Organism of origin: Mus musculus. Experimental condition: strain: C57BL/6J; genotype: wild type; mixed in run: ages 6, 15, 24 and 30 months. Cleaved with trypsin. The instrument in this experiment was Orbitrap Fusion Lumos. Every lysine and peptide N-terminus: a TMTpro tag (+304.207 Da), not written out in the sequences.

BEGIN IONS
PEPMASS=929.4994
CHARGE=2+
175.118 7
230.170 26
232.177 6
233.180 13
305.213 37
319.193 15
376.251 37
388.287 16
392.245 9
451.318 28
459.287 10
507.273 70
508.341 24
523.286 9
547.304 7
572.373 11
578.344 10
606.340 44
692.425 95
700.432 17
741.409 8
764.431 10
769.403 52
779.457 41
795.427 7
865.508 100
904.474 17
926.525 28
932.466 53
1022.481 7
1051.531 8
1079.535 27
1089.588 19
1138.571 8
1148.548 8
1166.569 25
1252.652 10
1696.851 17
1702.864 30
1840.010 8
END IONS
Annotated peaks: 451.318: y(1) +K | 508.341: y(2) +G | 692.425: y(4) +PS | 779.457: y(5) +S | 926.525: y(6) +F | 1089.588: y(7) +Y | 1252.652: y(8) +Y | 392.245: b(1) +S | 507.273: b(2) +D | 606.340: b(3) +V | 769.403: b(4) +Y | 932.466: b(5) +Y | 1079.535: b(6) +F | 1166.569: b(7) +S | 1148.548: b(7)-H2O | 578.344: a(3) | 741.409: a(4) | 904.474: a(5) | 1138.571: a(7) | 305.213: whole tag
Peptide: SDVYYFSPSGK (near certain)
Chemical formula: C74[13C]14H130N14[15N]4O25
Intensity explained: 63%
Backbone bonds with an ion: 9 of 10
Order not shown by the fragments: P8-S9